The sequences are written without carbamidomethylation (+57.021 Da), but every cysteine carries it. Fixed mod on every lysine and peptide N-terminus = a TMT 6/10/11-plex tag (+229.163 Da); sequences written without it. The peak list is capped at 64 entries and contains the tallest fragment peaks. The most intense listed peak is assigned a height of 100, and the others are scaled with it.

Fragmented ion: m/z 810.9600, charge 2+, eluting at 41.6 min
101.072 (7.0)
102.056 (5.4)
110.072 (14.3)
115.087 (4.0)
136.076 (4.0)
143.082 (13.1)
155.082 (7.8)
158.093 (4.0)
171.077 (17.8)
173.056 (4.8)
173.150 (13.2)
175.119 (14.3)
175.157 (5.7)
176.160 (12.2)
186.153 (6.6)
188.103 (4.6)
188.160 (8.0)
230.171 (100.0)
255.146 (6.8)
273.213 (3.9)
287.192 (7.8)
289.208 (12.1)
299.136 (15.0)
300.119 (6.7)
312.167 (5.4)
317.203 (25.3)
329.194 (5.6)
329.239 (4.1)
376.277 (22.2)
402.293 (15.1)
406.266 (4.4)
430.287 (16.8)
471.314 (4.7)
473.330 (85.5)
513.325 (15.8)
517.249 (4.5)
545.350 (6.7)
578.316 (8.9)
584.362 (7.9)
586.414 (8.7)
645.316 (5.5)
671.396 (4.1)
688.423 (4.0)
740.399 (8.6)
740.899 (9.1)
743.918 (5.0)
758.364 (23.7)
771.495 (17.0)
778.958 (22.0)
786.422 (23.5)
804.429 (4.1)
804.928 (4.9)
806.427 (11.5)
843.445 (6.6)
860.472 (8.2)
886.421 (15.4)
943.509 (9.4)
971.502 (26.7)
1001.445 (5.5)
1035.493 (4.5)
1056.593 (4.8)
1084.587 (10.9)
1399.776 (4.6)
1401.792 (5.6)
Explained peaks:
101.072 → imm. Q
230.171 → cleaved tag
289.208 → a1
317.203 → b1
376.277 → y1
402.293 → a2
430.287 → b2
473.330 → y2
513.325 → b3-CH4SO
584.362 → b4-CH4SO
586.414 → y3
671.396 → b5-CH4SO
771.495 → y5
778.958 → precursor-CH4SO²⁺
786.422 → b6-CH4SO
843.445 → b7-CH4SO
971.502 → b8-CH4SO
1035.493 → b8
1084.587 → b9-CH4SO
Putative peptide: SLM(+15.99)ASDGQLPK (confidence 99%)
PTMs: oxidation on M3
Molecular formula: C64[13C]8H123N15[15N]2O22S
Precursor mass error: +5.9 ppm
Intensity explained: 55%
Bond coverage: 6 of 10
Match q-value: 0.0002
Protein match: Sarcospan (Sspn, Q62147)
Organism: Mus musculus
Observed mass: 1619.905 Da

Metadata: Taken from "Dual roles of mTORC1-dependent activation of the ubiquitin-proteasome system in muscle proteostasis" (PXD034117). Taxonomy: Mus musculus. Proteolytic enzyme: trypsin. Measurements were performed with Q Exactive HF as the instrument.